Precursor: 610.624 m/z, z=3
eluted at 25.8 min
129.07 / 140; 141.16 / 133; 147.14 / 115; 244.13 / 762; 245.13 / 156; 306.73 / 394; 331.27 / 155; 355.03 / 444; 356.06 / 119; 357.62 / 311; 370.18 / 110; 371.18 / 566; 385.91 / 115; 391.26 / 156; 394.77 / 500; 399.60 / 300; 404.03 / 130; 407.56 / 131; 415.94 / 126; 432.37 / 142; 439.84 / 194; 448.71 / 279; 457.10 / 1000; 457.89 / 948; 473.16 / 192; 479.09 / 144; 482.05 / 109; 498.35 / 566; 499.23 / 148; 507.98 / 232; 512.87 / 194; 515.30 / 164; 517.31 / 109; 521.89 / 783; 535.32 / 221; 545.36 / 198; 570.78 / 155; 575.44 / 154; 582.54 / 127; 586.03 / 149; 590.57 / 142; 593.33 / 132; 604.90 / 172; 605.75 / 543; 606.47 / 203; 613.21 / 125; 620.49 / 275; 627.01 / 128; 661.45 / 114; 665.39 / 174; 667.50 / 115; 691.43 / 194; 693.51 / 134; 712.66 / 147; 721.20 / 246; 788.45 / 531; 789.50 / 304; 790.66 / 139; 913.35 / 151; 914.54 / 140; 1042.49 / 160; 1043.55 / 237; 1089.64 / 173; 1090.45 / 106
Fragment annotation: 147.14 is y1 +K, 244.13 is y2 +P, 620.49 is y5 +FTQ, 691.43 is y6 +A, 788.45 is y7 +P, 394.77 is y7²⁺, 1089.64 is y10 +GDE, 545.36 is y10²⁺, 498.35 is b4, 306.73 is b5²⁺ +N, 371.18 is b6²⁺ +E, 913.35 is b8 +GD, 457.10 is b8²⁺, 1042.49 is b9 +E, 521.89 is b9²⁺, 605.75 is b11²⁺ +PA, 507.98 is y9-H2O²⁺, 512.87 is b9-H2O²⁺, 129.07 is a1 or y1-H2O, 604.90 is prec-H2O³⁺, 499.23 is b4 M+1, 789.50 is y7 M+1, 1090.45 is y10 M+1
Peptide: RFGHNEGDEPAFTQPK (prob. 0.99)
Calculated monoisotopic mass: 1828.8493 Da
Backbone bonds with an ion: 9 of 15
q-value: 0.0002
Measured neutral mass: 1828.850 Da
Residues the ladder does not order: R1-H4, G7-D8, F12-Q14

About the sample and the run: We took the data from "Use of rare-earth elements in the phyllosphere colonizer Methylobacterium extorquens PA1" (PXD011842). Source species: Methylorubrum extorquens PA1. Sample details: strain: PA1; material: bacterial cells. Cleavage enzyme: trypsin. The spectra come from Orbitrap Fusion, and fragmentation was by HCD. Expect fragment mass errors of up to 0.5 m/z.